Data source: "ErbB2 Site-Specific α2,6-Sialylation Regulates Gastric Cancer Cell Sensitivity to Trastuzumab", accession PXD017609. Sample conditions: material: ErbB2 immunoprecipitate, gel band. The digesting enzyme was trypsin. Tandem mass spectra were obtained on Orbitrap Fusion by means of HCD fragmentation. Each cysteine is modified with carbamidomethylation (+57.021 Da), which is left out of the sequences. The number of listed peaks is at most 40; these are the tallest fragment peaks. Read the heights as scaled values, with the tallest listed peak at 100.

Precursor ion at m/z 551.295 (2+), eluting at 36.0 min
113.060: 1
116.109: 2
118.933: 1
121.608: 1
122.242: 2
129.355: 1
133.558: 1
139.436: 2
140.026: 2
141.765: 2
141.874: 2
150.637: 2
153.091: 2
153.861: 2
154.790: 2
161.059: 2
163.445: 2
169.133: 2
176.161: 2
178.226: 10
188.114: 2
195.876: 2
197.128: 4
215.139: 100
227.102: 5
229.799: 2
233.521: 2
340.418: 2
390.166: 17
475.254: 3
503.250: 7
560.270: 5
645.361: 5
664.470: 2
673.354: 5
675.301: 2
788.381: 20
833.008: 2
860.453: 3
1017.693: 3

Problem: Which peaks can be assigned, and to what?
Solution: y2 +PV (215.139) | b2 +PE (227.102) | b3 +Y (390.166) | b4 +L (503.250) | b5 +G (560.270) | b6 +L (673.354) | b7 +D (788.381) | y2-H2O (197.128) | a4 (475.254) | a6 (645.361)

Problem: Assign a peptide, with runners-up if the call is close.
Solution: PEYLGLDVPV, probability 99%